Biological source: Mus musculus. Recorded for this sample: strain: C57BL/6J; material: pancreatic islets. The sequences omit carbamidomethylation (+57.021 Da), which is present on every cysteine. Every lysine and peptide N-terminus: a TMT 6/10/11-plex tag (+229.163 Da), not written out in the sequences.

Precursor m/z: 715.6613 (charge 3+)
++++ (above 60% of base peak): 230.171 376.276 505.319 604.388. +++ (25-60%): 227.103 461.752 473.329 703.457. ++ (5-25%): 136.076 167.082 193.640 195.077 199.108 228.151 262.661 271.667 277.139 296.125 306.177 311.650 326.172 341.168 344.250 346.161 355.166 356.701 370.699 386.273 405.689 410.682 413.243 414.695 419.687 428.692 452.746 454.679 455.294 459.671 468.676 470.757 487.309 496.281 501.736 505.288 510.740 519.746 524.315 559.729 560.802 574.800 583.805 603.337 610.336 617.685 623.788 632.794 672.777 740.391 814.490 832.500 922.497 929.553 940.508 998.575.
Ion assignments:
b1++ 193.64
internal PE-CO 199.11
internal PE 227.10
b2-H3PO4++ 228.15
intact tag 230.17
b2++ 277.14
b3-H3PO4++ 311.65
internal PEV 326.17
b4-H3PO4++ 355.17
y1 376.28
b1 386.27
b5-H3PO4++ 419.69
b2-H3PO4 455.29
b5-H2O++ 459.67
b5++ 468.68
y2-H2O 487.31
y2 505.32
b7-H3PO4++ 559.73
y3 604.39
b9-H3PO4++ 672.78
y4 703.46
y5-H2O 814.49
y5 832.50
y6 929.55
y7-H3PO4 998.58
Assignment: RS[+79.9663]S[+79.9663]SELS[+79.9663]PEVVEK
Match probability: 0.50
Not ruled out: RS[+79.9663]SS[+79.9663]ELS[+79.9663]PEVVEK (prob. 0.45)
The doubt is over which residue is modified.
From protein: Serine/arginine repetitive matrix protein 2 (Srrm2, Q8BTI8)
Protein positions: 1337-1349
Organism: Mus musculus
Neutral mass: 2143.962 Da